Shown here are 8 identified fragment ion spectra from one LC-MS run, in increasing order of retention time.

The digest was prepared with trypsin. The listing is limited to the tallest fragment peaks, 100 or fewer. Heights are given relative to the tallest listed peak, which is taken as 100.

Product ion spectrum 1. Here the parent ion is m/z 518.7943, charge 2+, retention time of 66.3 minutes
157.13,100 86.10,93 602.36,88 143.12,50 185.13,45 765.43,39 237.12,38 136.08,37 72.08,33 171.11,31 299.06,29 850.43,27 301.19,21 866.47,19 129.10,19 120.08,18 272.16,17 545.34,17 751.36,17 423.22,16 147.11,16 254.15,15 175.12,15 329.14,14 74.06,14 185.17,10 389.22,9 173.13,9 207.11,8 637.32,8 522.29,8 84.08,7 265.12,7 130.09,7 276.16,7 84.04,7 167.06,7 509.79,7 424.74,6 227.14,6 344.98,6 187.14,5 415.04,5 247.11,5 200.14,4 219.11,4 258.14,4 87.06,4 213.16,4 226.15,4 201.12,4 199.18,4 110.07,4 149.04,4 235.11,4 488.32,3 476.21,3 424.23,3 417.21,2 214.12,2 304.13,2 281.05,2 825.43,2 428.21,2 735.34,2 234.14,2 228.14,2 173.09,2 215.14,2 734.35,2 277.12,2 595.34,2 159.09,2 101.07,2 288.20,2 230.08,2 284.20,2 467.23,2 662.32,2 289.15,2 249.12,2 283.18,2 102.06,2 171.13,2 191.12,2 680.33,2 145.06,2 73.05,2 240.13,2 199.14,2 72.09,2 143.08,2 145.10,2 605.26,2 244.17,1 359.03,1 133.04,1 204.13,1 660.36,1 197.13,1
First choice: GLTYGGSLIR
Match probability: 99%
Measured neutral mass: 1035.574 Da
Marked peaks: Imm-L/I 86.10; y6 602.36; a2 143.12; y7 765.43; int. TY-CO 237.12; Imm-Y 136.08; b2 171.11; y8 866.47; b3 272.16; y5 545.34; b3-H2O 254.15; y1 175.12; Imm-T 74.06; int. SL-CO 173.13; int. TY 265.12; precursor-H2O 2+ 509.79; y8-H2O 2+ 424.74; int. LT-CO 187.14; int. TY-H2O 247.11; int. GSL 258.14; int. SL 201.12; y4 488.32; b4-H2O 417.21; int. LT 215.14; y2 288.20; int. GS 145.06; int. GSL-H2O 240.13; a3 244.17; int. LT-H2O 197.13

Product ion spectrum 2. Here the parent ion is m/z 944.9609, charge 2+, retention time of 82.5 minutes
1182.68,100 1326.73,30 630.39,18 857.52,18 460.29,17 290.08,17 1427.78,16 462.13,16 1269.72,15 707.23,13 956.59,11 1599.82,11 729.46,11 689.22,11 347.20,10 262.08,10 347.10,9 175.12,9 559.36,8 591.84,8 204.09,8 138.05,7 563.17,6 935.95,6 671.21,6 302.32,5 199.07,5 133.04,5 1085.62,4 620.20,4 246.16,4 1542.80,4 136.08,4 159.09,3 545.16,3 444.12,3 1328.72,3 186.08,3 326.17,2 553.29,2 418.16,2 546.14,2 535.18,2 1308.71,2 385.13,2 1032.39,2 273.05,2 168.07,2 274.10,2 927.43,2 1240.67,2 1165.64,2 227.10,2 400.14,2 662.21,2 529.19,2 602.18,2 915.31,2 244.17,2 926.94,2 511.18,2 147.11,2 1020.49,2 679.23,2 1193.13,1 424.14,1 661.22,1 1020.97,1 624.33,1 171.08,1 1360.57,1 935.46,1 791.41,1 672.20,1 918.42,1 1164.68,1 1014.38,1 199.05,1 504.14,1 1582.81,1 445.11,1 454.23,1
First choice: C(cam)EGDTGSPEVQVAVLTAR
Match probability: 99%
Measured neutral mass: 1887.907 Da
Marked peaks: y11 1182.68; y13 1326.73; y6 630.39; y8 857.52; y4 460.29; b2 290.08; y14 1427.78; b4 462.13; y12 1269.72; b7 707.23; y9 956.59; y16 1599.82; y7 729.46; b7-H2O 689.22; y3 347.20; a2 262.08; b3 347.10; y1 175.12; y5 559.36; y11 2+ 591.84; b5 563.17; precursor-H2O 2+ 935.95; a1 133.04; y10 1085.62; b6 620.20; y2 246.16; y15 1542.80; b5-H2O 545.16; b4-H2O 444.12; int. PEV 326.17; int. PEVQV 553.29; a5 535.18; y13-H2O 1308.71; b10 1032.39; int. GDT 274.10; y11-NH3 1165.64; int. PE 227.10; b6-H2O 602.18; b9-H2O 915.31; int. PEVQVA 624.33; y16-H2O 2+ 791.41; y11-H2O 1164.68; b10-H2O 1014.38; y16-NH3 1582.81; int. PEVQ 454.23

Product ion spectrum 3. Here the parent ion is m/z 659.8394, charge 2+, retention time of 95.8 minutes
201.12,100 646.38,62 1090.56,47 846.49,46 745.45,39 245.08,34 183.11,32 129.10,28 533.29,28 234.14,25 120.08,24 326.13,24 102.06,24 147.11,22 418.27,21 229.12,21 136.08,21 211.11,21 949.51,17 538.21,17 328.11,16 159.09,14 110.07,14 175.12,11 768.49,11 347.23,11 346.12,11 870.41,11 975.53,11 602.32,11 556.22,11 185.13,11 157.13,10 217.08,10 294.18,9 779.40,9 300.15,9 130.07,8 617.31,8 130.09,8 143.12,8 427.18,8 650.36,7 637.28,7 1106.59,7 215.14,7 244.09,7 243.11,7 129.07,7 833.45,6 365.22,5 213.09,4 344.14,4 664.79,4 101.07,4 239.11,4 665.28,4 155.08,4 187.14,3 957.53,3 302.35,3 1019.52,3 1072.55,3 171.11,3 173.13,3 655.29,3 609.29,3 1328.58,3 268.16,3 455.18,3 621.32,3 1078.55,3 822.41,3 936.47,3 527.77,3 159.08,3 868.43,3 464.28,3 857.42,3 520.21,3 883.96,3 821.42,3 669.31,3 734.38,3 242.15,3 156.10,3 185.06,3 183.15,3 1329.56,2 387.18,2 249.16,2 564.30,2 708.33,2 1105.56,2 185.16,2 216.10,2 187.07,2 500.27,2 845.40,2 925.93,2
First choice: EVDETVLDALSK
Match probability: 99%
Measured neutral mass: 1317.664 Da
Marked peaks: a2 201.12; y6 646.38; y10 1090.56; y8 846.49; y7 745.45; int. DE 245.08; y1-H2O 129.10; y5 533.29; y2 234.14; b3-H2O 326.13; a1 102.06; y1 147.11; y4 418.27; b2 229.12; b2-H2O 211.11; int. DET-H2O 328.11; y3 347.23; int. DET 346.12; y9 975.53; b5-H2O 556.22; int. AL 185.13; int. AL-CO 157.13; int. DE-CO 217.08; int. LDA 300.15; y1-NH3 130.09; b3 344.14; y9-H2O 957.53; y10-H2O 1072.55; b6-H2O 655.29; b4-H2O 455.18; int. DA-CO 159.08; int. DALS 387.18; int. DA 187.07

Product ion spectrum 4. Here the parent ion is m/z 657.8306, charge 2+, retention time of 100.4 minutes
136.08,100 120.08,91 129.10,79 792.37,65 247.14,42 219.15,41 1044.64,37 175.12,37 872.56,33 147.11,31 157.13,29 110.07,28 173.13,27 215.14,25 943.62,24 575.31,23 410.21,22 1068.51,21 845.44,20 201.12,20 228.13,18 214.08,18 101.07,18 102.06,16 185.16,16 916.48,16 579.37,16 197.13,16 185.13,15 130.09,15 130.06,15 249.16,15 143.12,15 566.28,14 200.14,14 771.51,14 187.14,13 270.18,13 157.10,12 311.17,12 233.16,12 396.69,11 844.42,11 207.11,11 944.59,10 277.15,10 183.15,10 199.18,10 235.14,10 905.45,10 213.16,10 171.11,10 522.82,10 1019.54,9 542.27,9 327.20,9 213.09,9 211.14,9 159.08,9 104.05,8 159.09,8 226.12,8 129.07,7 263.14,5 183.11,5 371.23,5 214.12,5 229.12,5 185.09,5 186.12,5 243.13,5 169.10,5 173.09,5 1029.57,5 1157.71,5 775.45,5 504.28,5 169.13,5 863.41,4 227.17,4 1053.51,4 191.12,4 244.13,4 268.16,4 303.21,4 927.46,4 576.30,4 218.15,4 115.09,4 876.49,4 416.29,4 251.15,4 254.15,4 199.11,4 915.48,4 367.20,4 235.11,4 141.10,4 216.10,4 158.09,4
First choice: FVYLPEMPYR
Match probability: 95%
Measured neutral mass: 1313.647 Da
Marked peaks: Imm-Y 136.08; Imm-F 120.08; y6 792.37; b2 247.14; a2 219.15; y1 175.12; b3 410.21; y8 1068.51; Imm-E 102.06; y4 566.28; y6 2+ 396.69; y7 905.45; Imm-M 104.05; y1-NH3 158.09

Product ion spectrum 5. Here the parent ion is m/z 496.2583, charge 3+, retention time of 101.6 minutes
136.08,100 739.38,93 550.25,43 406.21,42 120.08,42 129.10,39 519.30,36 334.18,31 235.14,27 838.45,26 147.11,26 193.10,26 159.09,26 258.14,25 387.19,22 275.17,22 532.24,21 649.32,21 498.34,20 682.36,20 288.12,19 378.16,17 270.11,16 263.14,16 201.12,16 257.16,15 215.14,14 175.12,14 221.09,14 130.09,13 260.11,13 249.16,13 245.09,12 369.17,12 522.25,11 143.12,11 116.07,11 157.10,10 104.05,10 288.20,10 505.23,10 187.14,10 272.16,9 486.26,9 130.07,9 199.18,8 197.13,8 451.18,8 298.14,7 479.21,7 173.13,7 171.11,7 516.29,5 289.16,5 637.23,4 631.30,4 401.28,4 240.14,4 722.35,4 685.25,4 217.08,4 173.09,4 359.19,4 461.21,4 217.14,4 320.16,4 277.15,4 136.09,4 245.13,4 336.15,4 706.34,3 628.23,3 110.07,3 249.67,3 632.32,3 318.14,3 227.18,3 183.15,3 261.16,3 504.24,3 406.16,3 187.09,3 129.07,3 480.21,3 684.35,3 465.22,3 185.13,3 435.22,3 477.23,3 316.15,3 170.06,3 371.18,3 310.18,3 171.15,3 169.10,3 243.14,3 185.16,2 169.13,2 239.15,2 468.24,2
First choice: YVDTAVVGYLMQK
Match probability: 99%
Measured neutral mass: 1485.753 Da
Marked peaks: Imm-Y 136.08; y6 739.38; b5 550.25; y3 406.21; y1-H2O 129.10; y4 519.30; int. GYL 334.18; a2 235.14; y7 838.45; y1 147.11; int. GY-CO 193.10; y2-NH3 258.14; int. VDTA 387.19; y2 275.17; b5-H2O 532.24; b6 649.32; y5 682.36; int. DTA 288.12; b3 378.16; int. DTA-H2O 270.11; b2 263.14; y2-H2O 257.16; int. GY 221.09; y1-NH3 130.09; int. MQ 260.11; int. YL-CO 249.16; a5 522.25; int. AV-CO 143.12; int. VG 157.10; Imm-M 104.05; int. TAV 272.16; int. VDT-H2O 298.14; b4 479.21; int. AV 171.11; b6-H2O 631.30; y6-NH3 722.35; int. DT 217.08; int. TA 173.09; b4-H2O 461.21; int. VGY 320.16; int. YL 277.15; b2-H2O 245.13; int. GYLM 465.22; int. VDT 316.15

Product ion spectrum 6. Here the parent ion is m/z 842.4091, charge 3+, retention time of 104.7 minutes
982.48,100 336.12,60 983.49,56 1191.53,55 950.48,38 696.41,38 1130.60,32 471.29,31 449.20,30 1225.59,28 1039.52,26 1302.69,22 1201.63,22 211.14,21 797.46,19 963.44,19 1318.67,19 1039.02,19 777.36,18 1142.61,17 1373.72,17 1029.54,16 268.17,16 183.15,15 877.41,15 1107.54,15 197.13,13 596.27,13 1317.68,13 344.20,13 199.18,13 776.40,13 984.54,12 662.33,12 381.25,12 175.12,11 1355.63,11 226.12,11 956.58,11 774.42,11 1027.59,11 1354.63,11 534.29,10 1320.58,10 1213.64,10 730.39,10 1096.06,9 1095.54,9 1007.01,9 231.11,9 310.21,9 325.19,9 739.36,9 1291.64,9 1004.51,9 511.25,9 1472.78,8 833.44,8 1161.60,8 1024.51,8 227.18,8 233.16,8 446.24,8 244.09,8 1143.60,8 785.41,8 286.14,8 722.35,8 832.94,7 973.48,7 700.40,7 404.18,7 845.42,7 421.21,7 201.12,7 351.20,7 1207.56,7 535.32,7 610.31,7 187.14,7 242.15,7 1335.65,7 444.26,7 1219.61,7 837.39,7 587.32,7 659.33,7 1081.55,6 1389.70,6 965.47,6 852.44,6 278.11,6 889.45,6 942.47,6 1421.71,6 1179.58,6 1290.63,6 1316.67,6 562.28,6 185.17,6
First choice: DGYLLPINDAVEPYKDDVVM(ox)SR
Match probability: 90%
Measured neutral mass: 2524.205 Da
Marked peaks: y17 2+ 982.48; b3 336.12; b9-H2O 983.49; y17-CH4SO 2+ 950.48; b4 449.20; y10 1225.59; y18 2+ 13C 1039.52; y18 2+ 1039.02; y15 2+ 877.41; y1 175.12; y11 13C 1355.63; y11 1354.63; a5 534.29; y18-CH4SO 2+ 1007.01; int. PIN 325.19; y11-CH4SO 13C 1291.64; int. PINDA 511.25; y10-CH4SO 1161.60; int. DAV 286.14; y6 722.35; y17-H2O 2+ 973.48; a4 421.21; y10-H2O 1207.56; int. PINDAV 610.31; y4-CH4SO 444.26; b6 659.33; y12-CH4SO 1389.70; y8 965.47; y11-CH4SO 1290.63; b5 562.28

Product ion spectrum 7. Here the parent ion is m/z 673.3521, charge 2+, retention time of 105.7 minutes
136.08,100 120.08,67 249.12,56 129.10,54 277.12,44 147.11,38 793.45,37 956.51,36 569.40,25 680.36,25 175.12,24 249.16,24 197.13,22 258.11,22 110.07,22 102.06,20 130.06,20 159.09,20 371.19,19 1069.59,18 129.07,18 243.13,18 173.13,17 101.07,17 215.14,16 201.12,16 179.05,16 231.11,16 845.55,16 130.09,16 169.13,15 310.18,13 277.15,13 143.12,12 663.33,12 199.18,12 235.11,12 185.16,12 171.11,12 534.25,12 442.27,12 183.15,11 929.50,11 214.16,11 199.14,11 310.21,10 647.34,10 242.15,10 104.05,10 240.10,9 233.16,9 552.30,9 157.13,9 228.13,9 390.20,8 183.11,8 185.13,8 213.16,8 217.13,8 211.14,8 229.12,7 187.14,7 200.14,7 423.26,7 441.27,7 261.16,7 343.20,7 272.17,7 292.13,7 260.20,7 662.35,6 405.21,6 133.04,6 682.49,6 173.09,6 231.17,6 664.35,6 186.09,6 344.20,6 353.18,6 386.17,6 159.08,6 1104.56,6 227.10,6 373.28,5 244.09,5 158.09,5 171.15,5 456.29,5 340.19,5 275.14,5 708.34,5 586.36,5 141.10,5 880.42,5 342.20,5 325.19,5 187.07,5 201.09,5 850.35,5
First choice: EFLYIQELYK
Match probability: 90%
Measured neutral mass: 1344.690 Da
Marked peaks: Imm-Y 136.08; Imm-F 120.08; a2 249.12; y1-H2O 129.10; b2 277.12; y1 147.11; y6 793.45; y7 956.51; y5 680.36; a1 102.06; int. IQE 371.19; y8 1069.59; Imm-Q 101.07; y1-NH3 130.09; y2 310.18; y5-NH3 663.33; y4 552.30; b3 390.20; y3 423.26; y5-H2O 662.35; int. YIQ 405.21; precursor-H2O 2+ 664.35; int. IQE-H2O 353.18
Further peaks fit a co-eluting peptide: GAEQIYIPVLIK [z=2] - b2 129.07; b3 258.11; y2 260.20; y3 373.28; b4 386.17; y5 569.40; y6 682.49; y7 845.55

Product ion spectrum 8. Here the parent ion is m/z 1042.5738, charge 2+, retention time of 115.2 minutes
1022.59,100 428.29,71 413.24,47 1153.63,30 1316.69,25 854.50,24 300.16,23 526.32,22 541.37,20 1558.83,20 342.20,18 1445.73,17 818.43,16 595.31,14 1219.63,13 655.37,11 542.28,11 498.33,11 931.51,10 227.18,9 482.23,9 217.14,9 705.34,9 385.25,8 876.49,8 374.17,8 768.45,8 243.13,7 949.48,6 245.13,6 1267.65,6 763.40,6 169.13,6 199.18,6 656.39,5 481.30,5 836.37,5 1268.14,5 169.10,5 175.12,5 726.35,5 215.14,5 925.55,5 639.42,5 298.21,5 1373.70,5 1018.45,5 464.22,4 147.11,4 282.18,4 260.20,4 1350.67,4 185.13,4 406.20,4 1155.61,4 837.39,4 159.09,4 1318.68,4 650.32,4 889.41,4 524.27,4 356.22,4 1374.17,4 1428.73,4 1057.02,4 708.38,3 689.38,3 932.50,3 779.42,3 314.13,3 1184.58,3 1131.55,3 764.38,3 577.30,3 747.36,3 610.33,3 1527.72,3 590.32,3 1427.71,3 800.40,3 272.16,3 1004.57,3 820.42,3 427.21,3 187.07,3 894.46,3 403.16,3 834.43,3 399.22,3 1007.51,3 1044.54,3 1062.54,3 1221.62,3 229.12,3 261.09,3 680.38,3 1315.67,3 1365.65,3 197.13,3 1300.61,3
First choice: LLDAILEYMPAPTDIPAIK
Match probability: 99%
Measured neutral mass: 2083.133 Da
Marked peaks: y10 1022.59; y4 428.29; b4 413.24; y11 1153.63; y12 1316.69; y8 854.50; int. LDA 300.16; b5 526.32; y5 541.37; y14 1558.83; b3 342.20; y13 1445.73; int. PAPTDI 595.31; a5 498.33; b8 931.51; b2 227.18; int. PAPTD 482.23; a4 385.25; b7 768.45; int. LE 243.13; a2 199.18; y6 656.39; int. PA 169.10; int. LE-CO 215.14; int. AIL 298.21; y1 147.11; int. IPA 282.18; y2 260.20; int. AI 185.13; int. LEY 406.20; int. PTDIP 524.27; int. ILE 356.22; b13 1428.73; int. PTD 314.13; y13-H2O 1427.71; int. DA 187.07; b9-H2O 1044.54; b9 1062.54; int. LD 229.12